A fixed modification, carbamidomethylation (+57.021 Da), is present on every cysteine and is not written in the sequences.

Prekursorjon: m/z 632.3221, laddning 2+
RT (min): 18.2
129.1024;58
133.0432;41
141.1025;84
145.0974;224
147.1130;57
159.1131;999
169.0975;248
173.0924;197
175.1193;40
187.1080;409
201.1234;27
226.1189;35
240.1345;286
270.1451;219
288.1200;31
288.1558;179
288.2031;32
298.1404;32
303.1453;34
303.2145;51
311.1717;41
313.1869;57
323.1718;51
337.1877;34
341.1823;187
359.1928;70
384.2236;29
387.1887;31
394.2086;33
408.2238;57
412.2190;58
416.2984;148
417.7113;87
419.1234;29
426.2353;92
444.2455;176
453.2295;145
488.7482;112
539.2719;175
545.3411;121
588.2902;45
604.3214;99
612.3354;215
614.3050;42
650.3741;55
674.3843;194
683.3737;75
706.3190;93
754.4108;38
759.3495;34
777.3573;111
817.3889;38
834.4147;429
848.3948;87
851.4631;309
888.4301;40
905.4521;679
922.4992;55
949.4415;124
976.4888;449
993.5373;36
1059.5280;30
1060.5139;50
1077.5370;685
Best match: SVTAACEELRK
ID confidence: 0.99
Other possibilities: none in contention
PTMs: only the fixed ones; Molecular formula: C51H90N16O19S; Precursor error: +0.6 ppm; Intensity explained: 71%; Source protein: Protein diaphanous homolog 1 (DIAPH1, O60610); Location: 959-969; Protein's organism: Homo sapiens
Fragment annotation: a2+ (159.1131); y9+ (1077.5370); y7+ (905.4521); y8+ (976.4888); y6+ (834.4147); b2+ (187.1080); b2-H2O+ (169.0975); int(TA-CO) (145.0974); b3-H2O+ (270.1451); int(TA) (173.0924); y5+ (674.3843); b4-H2O+ (341.1823); b3+ (288.1558); y9++ (539.2719); y3+ (416.2984); y7++ (453.2295); y4+ (545.3411); y8++ (488.7482); y6++ (417.7113); b4+ (359.1928); b5-H2O+ (412.2190); y1-H2O+ (129.1024); y1+ (147.1130); y2+ (303.2145); y9-NH3+ (1060.5139); Imm-C(cam) (133.0432); y7-NH3+ (888.4301); y6-NH3+ (817.3889); y9-H2O+ (1059.5280); int(CEE) (419.1234); int(VT) (201.1234)

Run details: Origin (species): Homo sapiens. Sample details: clinical group: histologically normal; time: adult; material: CD4+ T cells; extract: basic reversed-phase peptide fractionation; method: basic reversed-phase fractionation, LTQ Orbitrap Elite; fraction: 11. The spectra were recorded with HCD fragmentation.